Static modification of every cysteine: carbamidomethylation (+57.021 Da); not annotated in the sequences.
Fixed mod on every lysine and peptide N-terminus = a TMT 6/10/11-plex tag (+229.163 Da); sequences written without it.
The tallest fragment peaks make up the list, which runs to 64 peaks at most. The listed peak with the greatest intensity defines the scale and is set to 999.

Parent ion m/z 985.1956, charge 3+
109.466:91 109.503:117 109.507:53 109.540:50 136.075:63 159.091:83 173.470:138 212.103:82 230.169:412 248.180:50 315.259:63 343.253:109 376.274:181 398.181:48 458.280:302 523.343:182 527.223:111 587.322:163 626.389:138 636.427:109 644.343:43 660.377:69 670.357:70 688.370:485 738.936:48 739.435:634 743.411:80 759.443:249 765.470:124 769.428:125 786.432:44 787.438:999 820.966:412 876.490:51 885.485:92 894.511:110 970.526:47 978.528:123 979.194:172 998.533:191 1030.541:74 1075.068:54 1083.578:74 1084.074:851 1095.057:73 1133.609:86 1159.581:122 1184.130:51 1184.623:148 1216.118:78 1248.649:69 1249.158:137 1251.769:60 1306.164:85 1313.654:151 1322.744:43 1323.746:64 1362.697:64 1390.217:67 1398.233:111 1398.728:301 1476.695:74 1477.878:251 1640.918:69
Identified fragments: 376.274 = y1 +K, 523.343 = y2 +F, 636.427 = y3 +I, 765.470 = y4 +E, 894.511 = y5 +E, 1251.769 = y6 +K, 626.389 = y6++, 739.435 = y8++ +PE, 1640.918 = y9 +Y, 820.966 = y9++, 885.485 = y10++ +E, 978.528 = y11++ +W, 1084.074 = y13++ +PN, 1133.609 = y14++ +V, 1184.130 = y15++ +T, 1248.649 = y16++ +E, 1306.164 = y17++ +D, 343.253 = b1 +L, 458.280 = b2 +D, 587.322 = b3 +E, 688.370 = b4 +T, 787.438 = b5 +V, 998.533 = b7 +PN, 1184.623 = b8 +W, 1313.654 = b9 +E, 1030.541 = b13++, 1095.057 = b14++ +E, 1159.581 = b15++ +E, 1216.118 = b16++ +I, 1075.068 = y13-H2O++, 670.357 = b4-H2O, 769.428 = b5-H2O, 315.259 = a1, 660.377 = a4, 759.443 = a5, 979.194 = precursor-H2O+++, 212.103 = int(PN), 398.181 = int(PNW), 527.223 = int(PNWE), 136.075 = immonium Y, 159.091 = immonium W, 230.169 = intact tag, 1249.158 = y16++ isotope
Leading candidate: LDETVPNWEYPEKEEIFK
P(correct): 99%
Formula: C129[13C]12H212N25[15N]3O40 | Bonds covered: 15 of 17 | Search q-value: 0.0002 | Protein: CRAL-TRIO domain-containing protein (CTHT_0016350, G0S286) | Organism: Chaetomium thermophilum | Measured neutral mass: 2952.565 Da | Residues the ladder does not order: P6-N7, P11-E12

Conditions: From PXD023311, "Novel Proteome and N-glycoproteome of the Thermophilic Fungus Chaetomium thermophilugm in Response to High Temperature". Species: Thermochaetoides thermophila. The sample: strain: CGMCC 3.17990; material: mycelium; medium: CCM medium; time: 3 days growth; temperature: 30, 50 and 55 °C mixed in one TMT set; fraction: 14. enzyme=trypsin. Spectra were acquired by HCD fragmentation; the instrument was Q Exactive Plus.